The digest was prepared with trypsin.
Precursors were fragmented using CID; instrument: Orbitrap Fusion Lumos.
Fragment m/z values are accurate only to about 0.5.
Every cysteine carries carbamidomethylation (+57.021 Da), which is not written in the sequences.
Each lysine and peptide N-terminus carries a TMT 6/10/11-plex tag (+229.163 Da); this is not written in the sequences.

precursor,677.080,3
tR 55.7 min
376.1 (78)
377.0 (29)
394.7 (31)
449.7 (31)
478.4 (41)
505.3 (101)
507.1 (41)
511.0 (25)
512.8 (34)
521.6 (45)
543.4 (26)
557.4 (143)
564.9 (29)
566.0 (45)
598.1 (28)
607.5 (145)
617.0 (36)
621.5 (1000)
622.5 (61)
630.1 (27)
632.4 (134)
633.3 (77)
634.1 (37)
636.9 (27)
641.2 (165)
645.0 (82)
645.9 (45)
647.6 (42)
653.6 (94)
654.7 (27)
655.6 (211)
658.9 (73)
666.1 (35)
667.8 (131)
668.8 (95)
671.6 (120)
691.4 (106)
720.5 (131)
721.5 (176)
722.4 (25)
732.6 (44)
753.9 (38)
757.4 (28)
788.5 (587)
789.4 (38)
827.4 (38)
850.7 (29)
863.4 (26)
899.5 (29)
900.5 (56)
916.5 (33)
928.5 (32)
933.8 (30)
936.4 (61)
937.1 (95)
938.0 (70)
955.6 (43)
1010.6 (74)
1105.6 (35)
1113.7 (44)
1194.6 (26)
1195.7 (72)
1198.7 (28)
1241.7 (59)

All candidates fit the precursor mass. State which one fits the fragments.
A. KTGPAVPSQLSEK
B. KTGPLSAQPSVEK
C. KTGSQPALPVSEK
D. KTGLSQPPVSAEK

Which one? B, KTGPLSAQPSVEK.

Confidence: 99%
Assigned peaks:
mz,ion
376.1,y1 +K
505.3,y2 +E
691.4,y4 +SV
788.5,y5 +P
916.5,y6 +Q
955.6,b5
1113.7,b7 +SA
557.4,b7^2
1241.7,b8 +Q
621.5,b8^2
827.4,b12^2
789.4,y5 isotope